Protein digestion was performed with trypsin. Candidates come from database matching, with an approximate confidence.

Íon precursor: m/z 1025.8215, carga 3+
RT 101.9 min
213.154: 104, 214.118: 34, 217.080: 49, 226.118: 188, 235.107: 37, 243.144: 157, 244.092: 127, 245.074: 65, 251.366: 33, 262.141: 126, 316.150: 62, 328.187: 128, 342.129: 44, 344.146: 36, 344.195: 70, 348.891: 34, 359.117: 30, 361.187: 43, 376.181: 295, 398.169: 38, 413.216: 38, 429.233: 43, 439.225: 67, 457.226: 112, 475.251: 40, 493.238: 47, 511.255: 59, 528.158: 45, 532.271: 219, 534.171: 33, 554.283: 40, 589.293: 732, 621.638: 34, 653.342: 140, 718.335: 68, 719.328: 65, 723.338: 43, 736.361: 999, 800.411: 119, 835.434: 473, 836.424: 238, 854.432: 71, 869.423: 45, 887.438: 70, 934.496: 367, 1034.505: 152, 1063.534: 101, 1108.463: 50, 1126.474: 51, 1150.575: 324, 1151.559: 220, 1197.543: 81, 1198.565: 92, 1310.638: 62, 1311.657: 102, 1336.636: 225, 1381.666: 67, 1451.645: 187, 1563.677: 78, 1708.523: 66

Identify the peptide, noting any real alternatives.
LVDEPVFSFYLADQDGESEVVFGGVNKD
Match confidence: very strong, 99%
Alternatives: -

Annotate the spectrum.
  262.141 y2
  376.181 y3
  475.251 y4
  532.271 y5
  589.293 y6
  736.361 y7
  835.434 y8
  934.496 y9
  1063.534 y10
  1150.575 y11
  1336.636 y13
  1451.645 y14
  328.187 b3
  457.226 b4
  554.283 b5
  653.342 b6
  800.411 b7
  887.438 b8
  1034.505 b9
  719.328 y7-NH3
  439.225 b4-H2O
  429.233 a4
  214.118 internal VN
  217.080 internal ES
  235.107 internal FS
  243.144 internal NK
  244.092 internal DQ
  245.074 internal DE
  316.150 internal SEV
  342.129 internal DEP
  344.146 internal VDE
  344.195 internal PVF
  359.117 internal DQD
  361.187 internal VFGG
  398.169 internal SFY
  511.255 internal SFYL